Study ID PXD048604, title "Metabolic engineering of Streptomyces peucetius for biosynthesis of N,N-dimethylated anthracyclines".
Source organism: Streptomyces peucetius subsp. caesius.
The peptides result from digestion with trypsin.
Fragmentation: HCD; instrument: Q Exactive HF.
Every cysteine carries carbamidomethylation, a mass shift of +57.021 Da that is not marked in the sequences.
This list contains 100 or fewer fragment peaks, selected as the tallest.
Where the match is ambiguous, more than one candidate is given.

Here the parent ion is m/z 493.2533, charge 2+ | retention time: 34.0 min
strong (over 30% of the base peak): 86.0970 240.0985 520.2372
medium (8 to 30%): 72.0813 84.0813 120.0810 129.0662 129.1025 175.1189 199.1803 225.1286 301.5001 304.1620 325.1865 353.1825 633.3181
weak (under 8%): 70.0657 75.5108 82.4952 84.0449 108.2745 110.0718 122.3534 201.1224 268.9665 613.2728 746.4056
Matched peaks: {"175.1189": "y1 +R", "304.1620": "y2 +E", "520.2372": "y4 +SE", "633.3181": "y5 +L", "746.4056": "y6 +I", "240.0985": "b2 +(pyro)-QQ", "353.1825": "b3 +I", "84.0449": "a1", "325.1865": "a3", "201.1224": "int(LS)", "86.0970": "Imm-L/I"}
Interpretation: (pyro)-QQILSEER - 0.99
Modified residues: cyclisation to pyroglutamate on the N-terminus; Formula: C41H68N12O16; Calculated monoisotopic mass: 984.4876 Da; Explained intensity: 66%; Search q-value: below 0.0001; Measured neutral mass: 984.492 Da; Order not shown by the fragments: Q1-Q2, S5-E6